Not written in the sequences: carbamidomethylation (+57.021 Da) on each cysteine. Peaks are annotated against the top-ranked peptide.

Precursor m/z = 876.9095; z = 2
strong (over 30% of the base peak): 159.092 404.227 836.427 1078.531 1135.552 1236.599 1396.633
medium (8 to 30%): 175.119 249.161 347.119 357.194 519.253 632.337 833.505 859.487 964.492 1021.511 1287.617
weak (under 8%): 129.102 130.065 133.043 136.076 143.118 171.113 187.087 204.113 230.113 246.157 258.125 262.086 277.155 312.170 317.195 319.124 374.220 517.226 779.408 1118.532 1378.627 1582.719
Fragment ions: 175.119 -> y(1) | 246.157 -> y(2) | 317.195 -> y(3) | 404.227 -> y(4) | 519.253 -> y(5) | 632.337 -> y(6) | 779.408 -> y(7) | 836.427 -> y(8) | 964.492 -> y(9) | 1021.511 -> y(10) | 1078.531 -> y(11) | 1135.552 -> y(12) | 1236.599 -> y(13) | 1396.633 -> y(14) | 1582.719 -> y(15) | 171.113 -> b(2) | 357.194 -> b(3) | 517.226 -> b(4) | 1118.532 -> y(12)-NH3 | 1378.627 -> y(14)-H2O | 143.118 -> a(2) | 230.113 -> internal SAA | 258.125 -> internal AW | 262.086 -> internal CT | 319.124 -> internal WC-CO | 347.119 -> internal WC | 133.043 -> C(cam) immonium | 159.092 -> W immonium
Ranking:
1) VAWCTGGGQGFIDSAAR, 0.99
Monoisotopic mass: 1751.8050 Da
Precursor mass error: -0.3 ppm
Share of listed intensity explained: 88%
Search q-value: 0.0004
Observed mass: 1751.804 Da

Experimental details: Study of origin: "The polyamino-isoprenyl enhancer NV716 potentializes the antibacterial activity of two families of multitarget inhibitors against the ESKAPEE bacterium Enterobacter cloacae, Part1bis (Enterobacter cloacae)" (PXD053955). The sample was obtained from Enterobacter cloacae. Sample details: strain: ATCC 23355; material: cell lysate; extract: streptavidin enrichment of click-labelled proteins. Proteolysis was carried out with trypsin. The mass spectrometer was Q Exactive Plus. Note that fragments of known charge are reported as if singly charged.